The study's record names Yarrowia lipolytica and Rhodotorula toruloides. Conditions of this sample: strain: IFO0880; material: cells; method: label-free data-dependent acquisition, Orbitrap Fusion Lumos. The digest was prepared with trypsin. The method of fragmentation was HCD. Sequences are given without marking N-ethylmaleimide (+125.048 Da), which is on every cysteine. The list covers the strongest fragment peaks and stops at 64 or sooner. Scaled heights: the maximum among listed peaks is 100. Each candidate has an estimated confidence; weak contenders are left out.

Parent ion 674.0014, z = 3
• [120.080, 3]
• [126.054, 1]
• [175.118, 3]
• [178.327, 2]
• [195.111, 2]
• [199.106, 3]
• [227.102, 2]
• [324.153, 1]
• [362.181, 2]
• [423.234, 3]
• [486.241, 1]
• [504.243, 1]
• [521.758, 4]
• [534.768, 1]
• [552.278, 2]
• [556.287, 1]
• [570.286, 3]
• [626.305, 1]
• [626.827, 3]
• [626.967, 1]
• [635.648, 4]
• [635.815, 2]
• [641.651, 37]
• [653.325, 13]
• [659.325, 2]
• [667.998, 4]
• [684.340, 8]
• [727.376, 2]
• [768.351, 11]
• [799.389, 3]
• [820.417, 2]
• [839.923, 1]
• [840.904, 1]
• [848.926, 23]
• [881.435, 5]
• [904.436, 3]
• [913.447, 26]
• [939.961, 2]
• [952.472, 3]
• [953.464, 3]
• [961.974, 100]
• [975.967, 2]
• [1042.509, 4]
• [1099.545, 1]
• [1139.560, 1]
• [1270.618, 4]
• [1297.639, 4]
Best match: PPEGWRPTFAIDTETFR, probability 0.99
PTMs: none
Formula: C93H134N24O27
Calculated monoisotopic mass: 2018.9850 Da
Precursor mass error: -1.3 ppm
Share of listed intensity explained: 90%
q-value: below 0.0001
Neutral mass: 2018.982 Da
Marked peaks:
120.080 → imm F
175.118 → y1
195.111 → b2
199.106 → internal PT
227.102 → internal PE
324.153 → b3
362.181 → b6²⁺
423.234 → y3
534.768 → b9²⁺
552.278 → y4
570.286 → b10²⁺
626.305 → internal PEGWR
626.827 → b11²⁺
641.651 → y16³⁺
653.325 → y5
667.998 → prec-H2O³⁺
684.340 → b12²⁺
727.376 → y12²⁺
768.351 → y6
799.389 → b14²⁺
820.417 → b7
839.923 → y14-H2O²⁺
840.904 → b15-H2O²⁺
848.926 → y14²⁺
881.435 → y7
904.436 → b8-NH3
913.447 → y15²⁺
952.472 → y8
953.464 → y16-NH3²⁺
961.974 → y16²⁺
1099.545 → y9
1139.560 → b10
1297.639 → y11